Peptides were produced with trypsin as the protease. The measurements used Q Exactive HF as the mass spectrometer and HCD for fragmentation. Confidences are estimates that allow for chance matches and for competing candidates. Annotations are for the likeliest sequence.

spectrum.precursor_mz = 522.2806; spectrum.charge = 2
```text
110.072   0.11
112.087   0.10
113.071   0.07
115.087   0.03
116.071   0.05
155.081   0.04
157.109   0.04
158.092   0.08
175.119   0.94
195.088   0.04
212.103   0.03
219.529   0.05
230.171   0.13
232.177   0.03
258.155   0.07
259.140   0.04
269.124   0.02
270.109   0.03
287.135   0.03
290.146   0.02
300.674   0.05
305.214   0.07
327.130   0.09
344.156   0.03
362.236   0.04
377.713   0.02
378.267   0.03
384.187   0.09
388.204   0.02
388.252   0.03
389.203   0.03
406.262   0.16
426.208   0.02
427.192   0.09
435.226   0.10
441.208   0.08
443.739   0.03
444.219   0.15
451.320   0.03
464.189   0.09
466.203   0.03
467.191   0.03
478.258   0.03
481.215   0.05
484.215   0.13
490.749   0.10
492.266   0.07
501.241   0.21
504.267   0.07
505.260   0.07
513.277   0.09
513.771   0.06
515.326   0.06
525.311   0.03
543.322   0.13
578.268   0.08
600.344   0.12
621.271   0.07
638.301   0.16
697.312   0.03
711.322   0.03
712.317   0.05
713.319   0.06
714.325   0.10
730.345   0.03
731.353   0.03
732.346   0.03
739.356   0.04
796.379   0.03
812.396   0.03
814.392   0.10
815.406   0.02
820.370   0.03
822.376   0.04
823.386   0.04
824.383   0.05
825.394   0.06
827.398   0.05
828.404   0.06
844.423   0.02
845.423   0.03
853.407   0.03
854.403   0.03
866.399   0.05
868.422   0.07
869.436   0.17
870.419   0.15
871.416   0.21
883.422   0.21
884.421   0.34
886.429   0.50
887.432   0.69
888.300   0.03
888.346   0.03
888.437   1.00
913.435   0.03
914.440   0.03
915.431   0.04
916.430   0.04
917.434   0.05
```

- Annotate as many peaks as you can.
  {"y1": 175.119, "y2": 290.146, "y4": 444.219, "y5": 501.241, "y6": 638.301, "b1": 406.262, "b2": 543.322, "b3": 600.344, "b5++": 377.713, "b6": 869.436, "b6++": 435.226, "y1-H2O": 157.109, "y1-NH3": 158.092, "y4-H2O": 426.208, "y4-NH3": 427.192, "y5-NH3": 484.215, "y6-NH3": 621.271, "b2-H2O": 525.311, "a1": 378.267, "a2": 515.326, "precursor-H2O++": 513.277, "precursor-NH3++": 513.771, "internal GPG": 212.103, "internal PGD": 270.109, "internal GPGD": 327.130, "imm. H": 110.072, "imm. R-NH3": 112.087, "whole tag": 305.214}

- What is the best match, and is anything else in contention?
  (+304.21)-THGPGDR
ID confidence: 0.90
Other possibilities: none

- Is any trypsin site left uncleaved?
  No.

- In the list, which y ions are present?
  y1, y2, y4, y5 and y6.

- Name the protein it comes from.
  Cytochrome b6-f complex iron-sulfur subunit, chloroplastic (petC, Q9ZR03), residues 121 to 127 (other genes whose proteins hold it: 1).